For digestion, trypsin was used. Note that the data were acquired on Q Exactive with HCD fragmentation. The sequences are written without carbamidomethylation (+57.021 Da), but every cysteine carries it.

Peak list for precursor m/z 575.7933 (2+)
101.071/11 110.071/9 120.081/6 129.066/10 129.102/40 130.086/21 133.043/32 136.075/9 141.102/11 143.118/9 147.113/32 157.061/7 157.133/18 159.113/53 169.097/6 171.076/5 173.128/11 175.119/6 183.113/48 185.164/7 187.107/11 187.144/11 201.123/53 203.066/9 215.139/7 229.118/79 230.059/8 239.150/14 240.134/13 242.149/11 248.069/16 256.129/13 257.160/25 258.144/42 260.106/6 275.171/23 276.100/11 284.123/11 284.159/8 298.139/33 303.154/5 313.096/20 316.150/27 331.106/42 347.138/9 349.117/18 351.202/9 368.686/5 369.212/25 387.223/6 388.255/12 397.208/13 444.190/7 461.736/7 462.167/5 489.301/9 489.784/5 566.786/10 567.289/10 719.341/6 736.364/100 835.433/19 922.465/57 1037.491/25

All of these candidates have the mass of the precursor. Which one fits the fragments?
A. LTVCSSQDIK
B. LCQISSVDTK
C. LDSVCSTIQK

It is C, LDSVCSTIQK. b and y ions that find a matching peak: 3 for A, 2 for B and 12 for C.

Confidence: 0.99
Peaks accounted for:
- 736.364: y6
- 229.118: b2
- 922.465: y8
- 159.113: internal SV-CO
- 201.123: a2
- 258.144: y2-NH3
- 331.106: internal CST-H2O
- 129.102: y1-H2O
- 298.139: b3-H2O
- 133.043: imm. C(cam)
- 147.113: y1
- 316.150: b3
- 1037.491: y9
- 257.160: y2-H2O
- 275.171: y2
- 130.086: y1-NH3
- 835.433: y7
- 349.117: internal CST
- 248.069: internal CS
- 397.208: b4-H2O
- 388.255: y3
- 187.144: internal TI-CO
- 187.107: internal SV
- 242.149: internal IQ
- 101.071: imm. Q
- 567.289: prec-H2O(2+) 13C
- 566.786: prec-H2O(2+)
- 347.138: internal SVC
- 203.066: internal DS
- 489.301: y4
- 230.059: internal CS-H2O
- 461.736: y8(2+)
- 215.139: internal TI
- 169.097: internal SV-H2O
- 260.106: internal VC
- 719.341: y6-NH3
- 368.686: y6(2+)
- 462.167: internal DSVC